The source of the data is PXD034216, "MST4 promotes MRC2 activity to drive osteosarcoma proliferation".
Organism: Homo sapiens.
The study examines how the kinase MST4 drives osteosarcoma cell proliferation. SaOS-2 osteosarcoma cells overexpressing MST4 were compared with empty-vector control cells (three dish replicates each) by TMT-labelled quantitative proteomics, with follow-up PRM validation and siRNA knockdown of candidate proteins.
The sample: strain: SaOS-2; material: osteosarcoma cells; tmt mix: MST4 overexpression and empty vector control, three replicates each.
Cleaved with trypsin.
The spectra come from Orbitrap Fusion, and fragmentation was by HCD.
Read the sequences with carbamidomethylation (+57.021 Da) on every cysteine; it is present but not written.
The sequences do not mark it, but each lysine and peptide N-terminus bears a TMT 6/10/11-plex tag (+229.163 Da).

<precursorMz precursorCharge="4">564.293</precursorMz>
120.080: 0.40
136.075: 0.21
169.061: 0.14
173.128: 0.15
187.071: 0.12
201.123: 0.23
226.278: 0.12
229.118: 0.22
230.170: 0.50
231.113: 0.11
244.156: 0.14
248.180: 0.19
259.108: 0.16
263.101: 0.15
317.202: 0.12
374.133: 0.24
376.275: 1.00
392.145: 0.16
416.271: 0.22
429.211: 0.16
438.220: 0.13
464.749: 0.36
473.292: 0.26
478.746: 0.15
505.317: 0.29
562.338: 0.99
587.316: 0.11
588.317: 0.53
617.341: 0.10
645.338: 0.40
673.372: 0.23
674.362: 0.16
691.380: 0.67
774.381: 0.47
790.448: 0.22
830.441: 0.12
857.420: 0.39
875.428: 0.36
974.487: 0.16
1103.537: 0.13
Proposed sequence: SVGDGETVEFDVVEGEK, 99%
Theoretical neutral mass: 2253.1418 Da
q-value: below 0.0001
Marked peaks: {"immonium F": 120.08, "GE-H2O internal": 169.06, "TV-CO internal": 173.13, "GE internal": 187.07, "TV internal": 201.12, "VE internal": 229.12, "tag ion": 230.17, "y2-H2O^2+": 244.16, "FD internal": 263.10, "b1": 317.20, "EFD-H2O internal": 374.13, "y1": 376.28, "EFD internal": 392.15, "b2": 416.27, "b3": 473.29, "y2": 505.32, "y3": 562.34, "b4": 588.32, "a5": 617.34, "b5": 645.34, "y4-H2O": 673.37, "y4": 691.38, "b6": 774.38, "y5": 790.45, "b7-H2O": 857.42, "b7": 875.43, "b8": 974.49, "b9": 1103.54}